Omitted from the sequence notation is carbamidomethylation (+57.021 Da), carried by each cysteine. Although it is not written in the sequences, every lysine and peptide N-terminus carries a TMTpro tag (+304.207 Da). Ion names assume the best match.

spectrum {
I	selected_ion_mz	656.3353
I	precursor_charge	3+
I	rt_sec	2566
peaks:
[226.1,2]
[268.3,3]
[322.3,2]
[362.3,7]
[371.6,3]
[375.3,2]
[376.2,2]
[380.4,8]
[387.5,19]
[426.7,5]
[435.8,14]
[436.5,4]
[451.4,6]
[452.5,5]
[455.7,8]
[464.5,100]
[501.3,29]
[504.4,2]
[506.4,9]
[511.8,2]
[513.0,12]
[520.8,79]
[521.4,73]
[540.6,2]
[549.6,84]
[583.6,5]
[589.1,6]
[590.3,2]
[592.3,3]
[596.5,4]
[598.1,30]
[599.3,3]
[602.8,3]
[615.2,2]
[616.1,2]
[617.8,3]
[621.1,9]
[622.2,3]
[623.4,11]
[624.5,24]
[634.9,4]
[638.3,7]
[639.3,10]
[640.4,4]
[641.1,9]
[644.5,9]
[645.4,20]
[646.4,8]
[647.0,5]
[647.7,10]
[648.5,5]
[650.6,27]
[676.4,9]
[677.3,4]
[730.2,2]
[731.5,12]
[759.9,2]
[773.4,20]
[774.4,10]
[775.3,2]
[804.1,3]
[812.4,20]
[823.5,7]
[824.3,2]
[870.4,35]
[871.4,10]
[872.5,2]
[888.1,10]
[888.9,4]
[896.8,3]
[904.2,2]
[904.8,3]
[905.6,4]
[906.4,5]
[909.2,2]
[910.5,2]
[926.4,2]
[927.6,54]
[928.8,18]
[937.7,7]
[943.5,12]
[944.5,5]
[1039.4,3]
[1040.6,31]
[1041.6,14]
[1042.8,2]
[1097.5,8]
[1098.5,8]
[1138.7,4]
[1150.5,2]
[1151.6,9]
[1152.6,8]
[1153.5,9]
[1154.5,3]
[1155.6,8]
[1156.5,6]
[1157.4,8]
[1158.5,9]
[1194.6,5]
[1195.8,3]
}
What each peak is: b7^2 at 464.5 | y11^2 at 549.6 | y10^2 at 520.8 | b7 at 927.6 | b6 at 870.4 | y10 at 1040.6 | b10^2 at 598.1 | p-H2O^3 at 650.6 | b4 at 645.4 | y7 at 773.4 | y8-H2O at 812.4 | y7^2 at 387.5 | b7+i at 928.8 | b6^2 at 435.8 | y10+i at 1041.6 | b13^2 at 731.5 | b8^2 at 513.0 | y9 at 943.5 | y7+i at 774.4 | b16-H2O^2 at 888.1 | b6+i at 871.4 | y6 at 676.4 | y11 at 1097.5 | b1 at 362.3 | b15^2 at 823.5 | b10 at 1194.6 | y9+i at 944.5 | y6+i at 677.3 | b10+i at 1195.8 | b7-NH3 at 910.5 | y2 at 322.3
Candidates:
1. GP(ox)P(ox)GPQGPP(ox)GPP(ox)GPSFR (moderate)
Observed mass: 1965.984 Da

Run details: Sample from Homo sapiens. Sample conditions: material: cultured cells; health: pancreatic ductal adenocarcinoma (KRAS mutant); extract: total peptides (global proteome); multiplexed conditions: SCH772984 1 uM vs vehicle (DMSO), 1 h and 24 h; fraction: 16. Protease: trypsin. Precursors were fragmented using CID; instrument: Orbitrap Fusion Lumos. The fragment scans are low resolution (about ±0.5 m/z).